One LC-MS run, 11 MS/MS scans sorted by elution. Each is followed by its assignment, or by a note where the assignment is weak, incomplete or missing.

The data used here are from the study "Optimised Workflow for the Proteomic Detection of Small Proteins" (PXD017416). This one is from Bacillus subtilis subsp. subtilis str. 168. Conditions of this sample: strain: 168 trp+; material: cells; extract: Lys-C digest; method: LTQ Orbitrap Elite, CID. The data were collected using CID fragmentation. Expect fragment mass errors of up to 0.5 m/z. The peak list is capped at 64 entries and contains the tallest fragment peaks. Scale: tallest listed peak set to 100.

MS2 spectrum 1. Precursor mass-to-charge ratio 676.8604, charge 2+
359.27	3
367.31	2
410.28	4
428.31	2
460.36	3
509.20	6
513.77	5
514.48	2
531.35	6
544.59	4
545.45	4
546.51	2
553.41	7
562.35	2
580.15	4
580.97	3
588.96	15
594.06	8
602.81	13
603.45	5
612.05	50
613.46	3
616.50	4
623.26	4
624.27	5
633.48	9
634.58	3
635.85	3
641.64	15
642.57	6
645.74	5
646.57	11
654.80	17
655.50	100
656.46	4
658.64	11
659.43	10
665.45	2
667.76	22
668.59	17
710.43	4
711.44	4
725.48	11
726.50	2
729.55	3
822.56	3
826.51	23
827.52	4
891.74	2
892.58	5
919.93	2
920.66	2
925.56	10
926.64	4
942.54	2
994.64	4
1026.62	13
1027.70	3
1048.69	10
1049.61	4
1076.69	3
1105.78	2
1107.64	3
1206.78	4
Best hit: (carb)-SPVTVTGHGDIVK (prob. 0.80)
Measured neutral mass: 1351.706 Da
Assignments: y3+ (359.27), y5+ (531.35), y7+ (725.48), y8+ (826.51), y9+ (925.56), y10+ (1026.62), y12++ (612.05), b4+ (428.31), b8+ (822.56), b10+ (994.64), b12+ (1206.78), b4-H2O+ (410.28), parent-H2O++ (667.76), y7+ isotope (726.50), y8+ isotope (827.52), y9+ isotope (926.64), y10+ isotope (1027.70)

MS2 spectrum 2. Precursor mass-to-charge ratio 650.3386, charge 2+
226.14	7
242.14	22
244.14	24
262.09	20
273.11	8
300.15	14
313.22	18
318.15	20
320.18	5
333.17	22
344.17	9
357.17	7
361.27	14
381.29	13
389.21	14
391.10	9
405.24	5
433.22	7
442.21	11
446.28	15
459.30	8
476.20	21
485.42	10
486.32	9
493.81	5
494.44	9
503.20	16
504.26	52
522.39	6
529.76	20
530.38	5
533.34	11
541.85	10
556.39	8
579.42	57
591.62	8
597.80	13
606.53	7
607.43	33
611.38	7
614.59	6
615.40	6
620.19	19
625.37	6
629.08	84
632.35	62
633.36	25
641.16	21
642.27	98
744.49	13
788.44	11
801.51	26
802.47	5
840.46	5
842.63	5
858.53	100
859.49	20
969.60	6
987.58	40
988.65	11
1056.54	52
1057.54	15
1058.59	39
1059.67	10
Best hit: (carb)-VVAEGGSYLHPK (prob. 0.85)
Intensity explained: 51% | Bond coverage: 8 of 11 | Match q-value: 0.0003 | Measured neutral mass: 1298.663 Da
Assignments: y2+ (244.14), y3+ (381.29), y6+ (744.49), y7+ (801.51), y8+ (858.53), y9+ (987.58), y10+ (1058.59), y10++ (529.76), y11++ (579.42), b2+ (242.14), b3+ (313.22), b4+ (442.21), b6+ (556.39), b10+ (1056.54), y2-H2O+ (226.14), y8-H2O+ (840.46), y9-H2O+ (969.60), b7-H2O+ (625.37), b8-H2O+ (788.44), y4+ or y9++ (494.44), parent-NH3++ (642.27), y7+ isotope (802.47), y8+ isotope (859.49), y9+ isotope (988.65), b10+ isotope (1057.54), y10+ isotope (1059.67)

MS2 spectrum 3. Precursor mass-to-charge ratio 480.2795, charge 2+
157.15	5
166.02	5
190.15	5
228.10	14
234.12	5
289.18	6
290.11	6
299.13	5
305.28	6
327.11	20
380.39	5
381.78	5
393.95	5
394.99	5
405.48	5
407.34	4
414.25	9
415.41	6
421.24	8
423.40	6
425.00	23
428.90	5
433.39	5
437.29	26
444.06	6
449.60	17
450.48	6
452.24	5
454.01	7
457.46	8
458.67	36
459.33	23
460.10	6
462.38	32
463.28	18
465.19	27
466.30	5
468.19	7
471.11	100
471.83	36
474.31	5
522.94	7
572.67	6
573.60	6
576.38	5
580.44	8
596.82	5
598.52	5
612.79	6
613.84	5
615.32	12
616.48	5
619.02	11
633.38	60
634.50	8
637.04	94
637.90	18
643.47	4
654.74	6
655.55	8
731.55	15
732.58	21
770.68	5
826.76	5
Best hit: (carb)-LAVGTIGASK (prob. 0.80)
Measured neutral mass: 958.544 Da
Assignments: y2+ (234.12), y3+ (305.28), y6+ (576.38), y7+ (633.38), y8+ (732.58), b1+ (157.15), b2+ (228.10), b3+ (327.11), b6+ (598.52), b7+ (655.55), y7-H2O+ (615.32), b6-H2O+ (580.44), parent-H2O++ (471.11), y7+ isotope (634.50)

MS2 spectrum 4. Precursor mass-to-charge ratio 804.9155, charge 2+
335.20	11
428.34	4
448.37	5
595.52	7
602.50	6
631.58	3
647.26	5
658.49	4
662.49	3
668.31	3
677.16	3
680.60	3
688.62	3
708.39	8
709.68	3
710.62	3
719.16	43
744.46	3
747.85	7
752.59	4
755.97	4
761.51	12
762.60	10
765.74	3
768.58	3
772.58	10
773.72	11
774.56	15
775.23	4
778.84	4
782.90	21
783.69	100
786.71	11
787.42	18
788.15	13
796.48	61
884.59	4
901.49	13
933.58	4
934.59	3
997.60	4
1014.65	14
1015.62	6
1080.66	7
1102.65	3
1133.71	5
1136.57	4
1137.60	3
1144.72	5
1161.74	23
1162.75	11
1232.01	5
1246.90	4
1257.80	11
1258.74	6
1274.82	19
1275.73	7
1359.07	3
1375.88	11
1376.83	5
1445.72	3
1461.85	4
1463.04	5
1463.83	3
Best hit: (carb)-ESGVAREELFITSK (prob. 0.90)
Intensity explained: 36% | Bond coverage: 7 of 13 | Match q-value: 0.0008 | Measured neutral mass: 1607.816 Da
Assignments: y3+ (335.20), y4+ (448.37), y5+ (595.52), y13++ (719.16), b7+ (772.58), b8+ (901.49), b9+ (1014.65), b10+ (1161.74), b11+ (1274.82), b12+ (1375.88), b8-NH3+ (884.59), b9-NH3+ (997.60), b10-NH3+ (1144.72), b11-NH3+ (1257.80), a10+ (1133.71), a11+ (1246.90), b9+ isotope (1015.62), b10+ isotope (1162.75), b11-NH3+ isotope (1258.74), b11+ isotope (1275.73), b12+ isotope (1376.83)

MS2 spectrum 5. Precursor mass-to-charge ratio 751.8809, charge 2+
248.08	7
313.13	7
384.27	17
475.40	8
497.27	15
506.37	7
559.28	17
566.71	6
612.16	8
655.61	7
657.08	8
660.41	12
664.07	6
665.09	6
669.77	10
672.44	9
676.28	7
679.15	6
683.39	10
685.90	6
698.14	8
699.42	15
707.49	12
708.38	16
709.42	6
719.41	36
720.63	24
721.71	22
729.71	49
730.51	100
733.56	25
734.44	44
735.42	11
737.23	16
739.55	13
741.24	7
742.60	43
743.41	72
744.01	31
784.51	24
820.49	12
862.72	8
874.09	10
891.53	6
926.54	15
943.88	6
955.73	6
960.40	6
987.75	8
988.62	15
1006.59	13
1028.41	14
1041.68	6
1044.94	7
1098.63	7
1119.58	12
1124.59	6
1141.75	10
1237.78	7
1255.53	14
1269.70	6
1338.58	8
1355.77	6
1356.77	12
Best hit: (carb)-GLVAIDATC(cam)PDVTK (prob. 0.85)
Intensity explained: 30% | Bond coverage: 10 of 13 | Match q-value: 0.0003 | Measured neutral mass: 1501.747 Da
Assignments: y2+ (248.08), y5+ (559.28), y6+ (719.41), y7+ (820.49), y8+ (891.53), y9+ (1006.59), y10+ (1119.58), b3+ (313.13), b4+ (384.27), b5+ (497.27), b6+ (612.16), b7+ (683.39), b8+ (784.51), b10+ (1041.68), b12+ (1255.53), b13+ (1356.77), b9-H2O+ (926.54), b12-H2O+ (1237.78), b13-H2O+ (1338.58), parent-H2O++ (742.60)

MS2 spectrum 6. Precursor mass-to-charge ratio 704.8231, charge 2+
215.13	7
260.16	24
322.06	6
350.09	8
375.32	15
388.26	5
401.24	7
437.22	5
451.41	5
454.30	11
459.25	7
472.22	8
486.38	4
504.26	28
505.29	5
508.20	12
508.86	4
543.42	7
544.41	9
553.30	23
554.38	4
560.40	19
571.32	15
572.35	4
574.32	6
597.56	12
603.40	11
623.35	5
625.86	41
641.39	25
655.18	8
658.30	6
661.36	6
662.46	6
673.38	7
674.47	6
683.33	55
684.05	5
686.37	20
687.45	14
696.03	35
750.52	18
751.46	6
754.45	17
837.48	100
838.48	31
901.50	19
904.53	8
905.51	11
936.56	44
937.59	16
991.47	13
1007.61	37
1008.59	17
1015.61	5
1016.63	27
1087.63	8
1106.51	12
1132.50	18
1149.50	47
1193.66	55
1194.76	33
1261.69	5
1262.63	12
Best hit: (carb)-DYADFLHEDLK (prob. 0.75)
Measured neutral mass: 1407.632 Da
Assignments: y2+ (260.16), y3+ (375.32), y4+ (504.26), y5+ (641.39), y6+ (754.45), y7+ (901.50), y7++ (451.41), y8+ (1016.63), y9+ (1087.63), y9++ (544.41), y10++ (625.86), b2+ (322.06), b4+ (508.20), b5+ (655.18), b7+ (905.51), b9+ (1149.50), b10+ (1262.63), y4-H2O+ (486.38), y5-H2O+ (623.35), parent-H2O++ (696.03), y4+ isotope (505.29)

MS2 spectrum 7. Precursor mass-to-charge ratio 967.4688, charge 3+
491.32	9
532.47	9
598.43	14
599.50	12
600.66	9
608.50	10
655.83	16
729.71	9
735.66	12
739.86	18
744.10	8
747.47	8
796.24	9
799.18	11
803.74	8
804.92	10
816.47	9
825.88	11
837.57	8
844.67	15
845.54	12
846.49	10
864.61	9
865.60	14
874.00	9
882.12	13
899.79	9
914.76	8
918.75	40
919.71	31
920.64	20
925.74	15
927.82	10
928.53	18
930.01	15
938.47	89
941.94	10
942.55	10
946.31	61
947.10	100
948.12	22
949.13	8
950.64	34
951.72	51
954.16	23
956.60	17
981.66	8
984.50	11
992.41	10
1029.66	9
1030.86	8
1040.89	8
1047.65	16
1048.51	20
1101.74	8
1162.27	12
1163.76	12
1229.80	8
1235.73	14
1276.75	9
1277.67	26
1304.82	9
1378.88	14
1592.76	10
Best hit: (carb)-RIETGMIHVNDTTINDEPNVAFGGEK (prob. 0.35)
Measured neutral mass: 2899.385 Da
Assignments: y6+ (608.50), y9+ (918.75), y10+ (1047.65), y12+ (1276.75), b7+ (844.67), b8+ (981.66), b16++ (927.82), b17++ (992.41), b18++ (1040.89), y18-H2O++ (951.72)

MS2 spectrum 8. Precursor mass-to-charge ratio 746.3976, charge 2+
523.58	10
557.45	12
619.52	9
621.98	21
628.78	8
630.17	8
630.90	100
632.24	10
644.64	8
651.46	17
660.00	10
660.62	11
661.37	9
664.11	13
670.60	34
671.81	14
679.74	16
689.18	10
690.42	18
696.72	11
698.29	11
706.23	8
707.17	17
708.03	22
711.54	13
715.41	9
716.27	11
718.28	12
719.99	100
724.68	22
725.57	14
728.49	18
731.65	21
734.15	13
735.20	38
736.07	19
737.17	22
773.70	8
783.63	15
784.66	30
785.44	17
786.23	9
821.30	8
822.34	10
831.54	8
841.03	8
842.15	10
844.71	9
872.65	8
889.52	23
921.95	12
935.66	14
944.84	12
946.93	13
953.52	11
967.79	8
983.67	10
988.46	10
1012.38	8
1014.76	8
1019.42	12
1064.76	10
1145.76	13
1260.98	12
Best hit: not identified
Measured neutral mass: 1490.781 Da

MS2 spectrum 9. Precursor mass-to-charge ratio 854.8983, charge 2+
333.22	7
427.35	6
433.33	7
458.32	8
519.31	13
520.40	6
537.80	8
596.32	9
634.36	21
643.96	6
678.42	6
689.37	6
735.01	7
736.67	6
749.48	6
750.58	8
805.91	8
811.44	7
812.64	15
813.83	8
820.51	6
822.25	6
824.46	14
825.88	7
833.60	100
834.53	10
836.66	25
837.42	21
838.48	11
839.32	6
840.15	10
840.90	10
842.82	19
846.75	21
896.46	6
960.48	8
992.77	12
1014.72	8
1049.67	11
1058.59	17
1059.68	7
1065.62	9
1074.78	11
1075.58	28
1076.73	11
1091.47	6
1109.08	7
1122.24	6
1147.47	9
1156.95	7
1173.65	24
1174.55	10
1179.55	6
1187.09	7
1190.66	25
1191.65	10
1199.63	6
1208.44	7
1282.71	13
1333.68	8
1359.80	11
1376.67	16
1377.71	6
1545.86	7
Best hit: (carb)-RQVPASMFDDWWK (prob. 0.80)
Measured neutral mass: 1707.782 Da
Assignments: y2+ (333.22), y3+ (519.31), y4+ (634.36), y5+ (749.48), y6+ (896.46), y10+ (1282.71), b3+ (427.35), b8+ (960.48), b9+ (1075.58), b10+ (1190.66), b11+ (1376.67), b9-NH3+ (1058.59), b10-NH3+ (1173.65), b12-NH3+ (1545.86), y3+ isotope (520.40), b9-NH3+ isotope (1059.68), b9+ isotope (1076.73), b10-NH3+ isotope (1174.55), b10+ isotope (1191.65), b11+ isotope (1377.71)

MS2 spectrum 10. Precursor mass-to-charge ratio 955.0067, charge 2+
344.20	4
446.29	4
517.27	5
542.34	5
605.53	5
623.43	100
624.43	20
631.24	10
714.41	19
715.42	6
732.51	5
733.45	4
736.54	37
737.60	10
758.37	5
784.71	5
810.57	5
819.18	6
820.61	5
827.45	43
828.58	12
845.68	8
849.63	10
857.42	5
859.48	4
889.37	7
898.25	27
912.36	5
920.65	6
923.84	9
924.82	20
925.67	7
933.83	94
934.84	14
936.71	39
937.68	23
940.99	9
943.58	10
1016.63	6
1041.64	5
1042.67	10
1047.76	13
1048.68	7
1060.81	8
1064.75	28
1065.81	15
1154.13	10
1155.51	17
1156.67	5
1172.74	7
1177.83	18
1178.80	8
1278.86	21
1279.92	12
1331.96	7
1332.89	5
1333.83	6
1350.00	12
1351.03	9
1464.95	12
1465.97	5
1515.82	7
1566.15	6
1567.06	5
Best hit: (carb)-AGTATDATIQSLLPHLEK (prob. 0.80)
Measured neutral mass: 1907.999 Da
Assignments: y5+ (623.43), y6+ (736.54), y7+ (849.63), y8+ (936.71), y9+ (1064.75), y10+ (1177.83), y11+ (1278.86), y12+ (1350.00), y13+ (1464.95), y15++ (819.18), y17++ (898.25), b4+ (344.20), b8+ (732.51), y5-H2O+ (605.53), y9-NH3+ (1047.76), y12-H2O+ (1331.96), b6-H2O+ (542.34), b8-H2O+ (714.41), b9-H2O+ (827.45), b11-H2O+ (1042.67), y11-H2O++ or b7+ (631.24), y5+ isotope (624.43), y6+ isotope (737.60), b9-H2O+ isotope (828.58), y8+ isotope (937.68), y9-NH3+ isotope (1048.68), y9+ isotope (1065.81), y10+ isotope (1178.80), y11+ isotope (1279.92), y12+ isotope (1351.03), y13+ isotope (1465.97)

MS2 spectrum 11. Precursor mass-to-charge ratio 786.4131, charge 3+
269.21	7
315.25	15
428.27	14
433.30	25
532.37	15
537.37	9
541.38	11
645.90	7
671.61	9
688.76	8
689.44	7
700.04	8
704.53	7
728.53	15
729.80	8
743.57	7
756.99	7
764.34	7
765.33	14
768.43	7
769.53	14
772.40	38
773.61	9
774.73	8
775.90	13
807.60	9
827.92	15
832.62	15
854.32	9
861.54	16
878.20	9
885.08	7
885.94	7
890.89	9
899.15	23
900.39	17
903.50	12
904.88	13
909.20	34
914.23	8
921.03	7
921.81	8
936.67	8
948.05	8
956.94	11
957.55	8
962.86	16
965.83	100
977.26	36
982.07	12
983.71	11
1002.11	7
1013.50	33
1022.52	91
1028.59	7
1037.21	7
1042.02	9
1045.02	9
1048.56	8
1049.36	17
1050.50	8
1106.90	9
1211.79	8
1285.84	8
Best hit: (carb)-DGVILNDESLELLAQTAVSQAK (prob. 0.35)
Measured neutral mass: 2356.217 Da
Assignments: y4+ (433.30), y5+ (532.37), y7+ (704.53), y8+ (832.62), y9+ (903.50), y17++ (909.20), y18++ (965.83), y19++ (1022.52), b3+ (315.25), b4+ (428.27), b5+ (541.38), b12++ (671.61), b16++ (878.20)